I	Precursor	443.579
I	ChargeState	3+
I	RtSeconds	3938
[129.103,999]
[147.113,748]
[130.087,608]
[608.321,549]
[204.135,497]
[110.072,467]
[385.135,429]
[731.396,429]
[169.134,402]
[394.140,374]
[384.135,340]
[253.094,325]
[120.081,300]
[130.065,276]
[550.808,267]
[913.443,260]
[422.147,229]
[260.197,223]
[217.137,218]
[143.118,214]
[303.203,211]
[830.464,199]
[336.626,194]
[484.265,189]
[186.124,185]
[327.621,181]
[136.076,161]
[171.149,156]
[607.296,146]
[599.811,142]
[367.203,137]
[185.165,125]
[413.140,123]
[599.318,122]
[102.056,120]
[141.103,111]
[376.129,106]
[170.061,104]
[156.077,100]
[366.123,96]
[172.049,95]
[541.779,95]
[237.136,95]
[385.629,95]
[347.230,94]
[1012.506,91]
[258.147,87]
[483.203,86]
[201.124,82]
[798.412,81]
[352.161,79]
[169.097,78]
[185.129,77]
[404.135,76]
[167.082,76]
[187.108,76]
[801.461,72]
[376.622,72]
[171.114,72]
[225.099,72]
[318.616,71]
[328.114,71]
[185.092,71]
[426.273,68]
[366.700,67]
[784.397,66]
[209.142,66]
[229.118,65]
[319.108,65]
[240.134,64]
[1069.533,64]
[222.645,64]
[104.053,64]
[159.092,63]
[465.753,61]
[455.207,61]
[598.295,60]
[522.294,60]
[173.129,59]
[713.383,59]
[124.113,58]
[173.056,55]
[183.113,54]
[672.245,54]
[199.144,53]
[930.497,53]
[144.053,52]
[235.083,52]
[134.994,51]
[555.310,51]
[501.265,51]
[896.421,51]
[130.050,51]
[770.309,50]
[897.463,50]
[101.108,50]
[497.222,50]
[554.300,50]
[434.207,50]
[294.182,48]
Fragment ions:
y1 +K: 147.11
y2 +G: 204.14
y3 +V: 303.20
y7: 801.46
y8 +E: 930.50
y8++: 465.75
y9++ +L: 522.29
y10++ +G: 550.81
y11++ +N(+0.98): 608.32
b2 +LN(+0.98): 229.12
b7: 798.41
y1-H2O: 129.10
y1-NH3: 130.09
y2-H2O: 186.12
y2-NH3: 187.11
y11-H2O++: 599.32
y11-NH3++: 599.81
b10-H2O++: 554.30
a2: 201.12
a3: 258.15
immonium K: 101.11
immonium E: 102.06
Top candidate: LN(+0.98)GLENRVEVGK
ID confidence: 0.99
Alternatives: none
Modified residues: deamidation on N2
Theoretical neutral mass: 1327.7096 Da
Matched intensity: 34%
Bonds covered: 9 of 11
Protein: Filamin-B (FLNB, O75369)
Protein positions: 949-960
Measured neutral mass: 1327.715 Da
Order not fixed by the main ion series: N6-R7, V8-E9

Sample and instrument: The material is from Homo sapiens. Sample conditions: method: Q Exactive, LC-MS/MS. The protease used was trypsin. Fragmentation | HCD.